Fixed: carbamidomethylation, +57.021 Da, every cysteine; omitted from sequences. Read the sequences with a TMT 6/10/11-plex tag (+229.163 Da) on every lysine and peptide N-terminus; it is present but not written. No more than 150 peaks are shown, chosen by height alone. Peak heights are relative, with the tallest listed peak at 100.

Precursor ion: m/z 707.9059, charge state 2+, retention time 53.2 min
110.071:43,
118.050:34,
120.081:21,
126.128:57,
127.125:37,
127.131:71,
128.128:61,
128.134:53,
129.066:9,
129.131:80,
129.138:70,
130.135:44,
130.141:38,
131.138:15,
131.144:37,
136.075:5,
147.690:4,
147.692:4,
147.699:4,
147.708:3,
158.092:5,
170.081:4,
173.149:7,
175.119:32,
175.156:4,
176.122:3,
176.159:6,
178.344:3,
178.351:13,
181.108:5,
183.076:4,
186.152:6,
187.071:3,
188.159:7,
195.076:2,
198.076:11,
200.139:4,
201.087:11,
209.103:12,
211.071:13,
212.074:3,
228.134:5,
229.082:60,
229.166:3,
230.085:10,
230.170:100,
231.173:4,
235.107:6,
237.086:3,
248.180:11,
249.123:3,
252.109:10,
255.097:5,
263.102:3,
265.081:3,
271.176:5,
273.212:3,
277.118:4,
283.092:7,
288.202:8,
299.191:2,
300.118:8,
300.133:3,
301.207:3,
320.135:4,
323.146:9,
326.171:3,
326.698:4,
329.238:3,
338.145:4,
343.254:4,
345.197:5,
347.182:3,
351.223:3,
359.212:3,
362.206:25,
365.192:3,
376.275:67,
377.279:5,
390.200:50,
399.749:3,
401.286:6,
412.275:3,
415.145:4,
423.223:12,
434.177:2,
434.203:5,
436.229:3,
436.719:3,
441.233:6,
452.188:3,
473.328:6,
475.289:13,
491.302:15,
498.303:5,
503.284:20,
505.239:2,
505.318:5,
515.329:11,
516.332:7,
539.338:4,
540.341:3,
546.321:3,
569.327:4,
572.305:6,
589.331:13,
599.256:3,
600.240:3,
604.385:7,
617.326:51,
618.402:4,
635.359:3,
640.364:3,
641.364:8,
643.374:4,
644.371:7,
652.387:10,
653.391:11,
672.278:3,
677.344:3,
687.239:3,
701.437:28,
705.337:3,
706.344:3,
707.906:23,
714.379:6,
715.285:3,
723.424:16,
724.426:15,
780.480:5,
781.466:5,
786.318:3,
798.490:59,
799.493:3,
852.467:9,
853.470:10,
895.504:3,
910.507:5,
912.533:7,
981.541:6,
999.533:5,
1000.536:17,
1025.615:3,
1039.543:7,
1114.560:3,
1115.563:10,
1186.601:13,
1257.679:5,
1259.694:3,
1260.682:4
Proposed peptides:
- CLNPPLDK, 99%
Formula: C57[13C]8H109N13[15N]2O17S
Cleavages seen: 7 of 7
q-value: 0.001
Source protein: E3 ubiquitin-protein ligase UHRF2 (UHRF2, Q96PU4)
Residues: 373-380
Organism: Homo sapiens
Observed mass: 1413.797 Da
Termini: one end was not made by the enzyme
Ion assignments: 376.28: y1; 491.30: y2; 604.39: y3; 701.44: y4; 351.22: y4²⁺; 798.49: y5; 399.75: y5²⁺; 912.53: y6; 1025.62: y7; 390.20: b1; 503.28: b2; 617.33: b3; 714.38: b4; 1039.54: b7; 780.48: y5-H2O; 781.47: y5-NH3; 895.50: y6-NH3; 362.21: a1; 475.29: a2; 589.33: a3; 707.91: precursor²⁺; 326.17: internal PLD; 423.22: internal PPLD; 230.17: tag ion; 126.13: reporter ion; 127.13: reporter ion; 127.13: reporter ion; 128.13: reporter ion; 128.13: reporter ion; 129.13: reporter ion; 129.14: reporter ion; 130.14: reporter ion; 130.14: reporter ion; 131.14: reporter ion; 131.14: reporter ion; 231.17: tag ion+i; 377.28: y1+i; 799.49: y5+i

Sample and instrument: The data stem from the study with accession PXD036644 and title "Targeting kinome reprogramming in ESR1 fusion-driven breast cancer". Species in the dataset: Homo sapiens and Mus musculus. Sample conditions: material: patient-derived xenograft tumor; clinical group: ER-positive breast cancer; fraction: 05. Cleaved with trypsin. Instrument: LTQ Orbitrap, HCD.